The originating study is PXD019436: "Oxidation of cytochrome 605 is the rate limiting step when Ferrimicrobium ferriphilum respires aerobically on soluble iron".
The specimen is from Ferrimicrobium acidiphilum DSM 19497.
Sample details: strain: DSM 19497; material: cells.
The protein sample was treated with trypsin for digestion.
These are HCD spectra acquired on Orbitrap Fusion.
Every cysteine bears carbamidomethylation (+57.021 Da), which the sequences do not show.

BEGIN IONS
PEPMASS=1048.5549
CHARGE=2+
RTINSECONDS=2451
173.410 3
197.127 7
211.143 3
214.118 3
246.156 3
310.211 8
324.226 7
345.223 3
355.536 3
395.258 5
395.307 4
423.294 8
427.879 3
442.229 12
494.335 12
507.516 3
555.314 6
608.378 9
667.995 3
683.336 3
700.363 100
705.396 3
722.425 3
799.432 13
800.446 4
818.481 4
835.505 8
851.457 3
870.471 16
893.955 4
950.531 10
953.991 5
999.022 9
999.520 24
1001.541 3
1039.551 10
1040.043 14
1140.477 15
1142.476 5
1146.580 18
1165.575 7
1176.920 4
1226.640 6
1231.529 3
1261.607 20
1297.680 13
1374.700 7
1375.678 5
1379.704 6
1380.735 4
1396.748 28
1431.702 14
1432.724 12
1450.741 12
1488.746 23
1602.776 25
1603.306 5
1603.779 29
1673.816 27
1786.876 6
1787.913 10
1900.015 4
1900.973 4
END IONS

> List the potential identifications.
  VPLLANGGLDFEAVPEEVAR [0.99]

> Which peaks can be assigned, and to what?
ion	m/z
b2	197.127
PL internal	211.143
y2	246.156
b3	310.211
PLL internal	324.226
y3	345.223
b4	423.294
b5	494.335
b6	608.378
y6-17	683.336
y6	700.363
b8-17	705.396
b8	722.425
y7	799.432
b9-17	818.481
b9	835.505
y8	870.471
y17^2+	893.955
b10	950.531
y19^2+	999.022
y9	999.520
parent-18^2+	1039.551
parent-17^2+	1040.043
y10	1146.580
b12	1226.640
y11	1261.607
b13	1297.680
y12	1374.700
b14-17	1379.704
b14	1396.748
y13	1431.702
y14	1488.746
y15	1602.776
y15 M+1	1603.779
y16	1673.816
y17	1786.876

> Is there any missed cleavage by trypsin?
Zero.